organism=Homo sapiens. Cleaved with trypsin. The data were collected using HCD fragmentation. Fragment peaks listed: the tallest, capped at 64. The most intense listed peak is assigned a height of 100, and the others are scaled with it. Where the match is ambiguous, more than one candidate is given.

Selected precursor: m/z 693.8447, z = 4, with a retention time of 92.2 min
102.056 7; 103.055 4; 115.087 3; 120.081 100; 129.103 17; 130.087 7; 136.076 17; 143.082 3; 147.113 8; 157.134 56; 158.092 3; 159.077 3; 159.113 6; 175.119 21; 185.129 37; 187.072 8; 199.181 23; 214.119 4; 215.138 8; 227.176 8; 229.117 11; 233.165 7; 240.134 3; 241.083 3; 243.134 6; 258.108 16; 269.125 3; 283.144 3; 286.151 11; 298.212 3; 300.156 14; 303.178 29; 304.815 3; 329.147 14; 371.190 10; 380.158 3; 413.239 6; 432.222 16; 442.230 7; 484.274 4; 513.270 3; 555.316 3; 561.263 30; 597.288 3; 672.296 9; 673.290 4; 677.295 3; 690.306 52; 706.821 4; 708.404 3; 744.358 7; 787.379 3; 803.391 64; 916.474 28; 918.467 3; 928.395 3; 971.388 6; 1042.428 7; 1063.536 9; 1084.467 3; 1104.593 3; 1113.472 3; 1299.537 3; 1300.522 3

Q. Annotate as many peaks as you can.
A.
175.119 y1 +R
303.178 y2 +Q
432.222 y3 +E
561.263 y4 +E
690.306 y5 +E
803.391 y6 +L
916.474 y7 +I
1063.536 y8 +F
787.379 y19^3
185.129 b2 +AL
298.212 b3 +L
413.239 b4 +D
484.274 b5 +A
555.316 b6 +A
158.092 y1-NH3
286.151 y2-NH3
672.296 y5-H2O
918.467 b9-H2O
157.134 a2
115.087 internal AA-CO
143.082 internal AA
159.077 internal DA-CO
187.072 internal DA
199.181 internal LL-CO
214.119 internal AAA
215.138 internal LE-CO
227.176 internal LL
229.117 internal LD
243.134 internal LE
258.108 internal EQ
300.156 internal LDA
329.147 internal DAAA
371.190 internal LDAA
102.056 imm E
120.081 imm F
136.076 imm Y

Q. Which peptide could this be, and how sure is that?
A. ALLDAAAFYC[Carbamidomethyl]EKENLFILEEEQR
Probability correct: 0.99

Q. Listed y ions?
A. y1, y2, y3, y4, y5, y6, y7, y8 and y19.

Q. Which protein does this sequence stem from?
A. Formimidoyltransferase-cyclodeaminase (FTCD, O95954), residues 277 to 299.

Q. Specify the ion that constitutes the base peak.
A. The signal at m/z 120.081 is annotated imm F: the immonium ion of phenylalanine.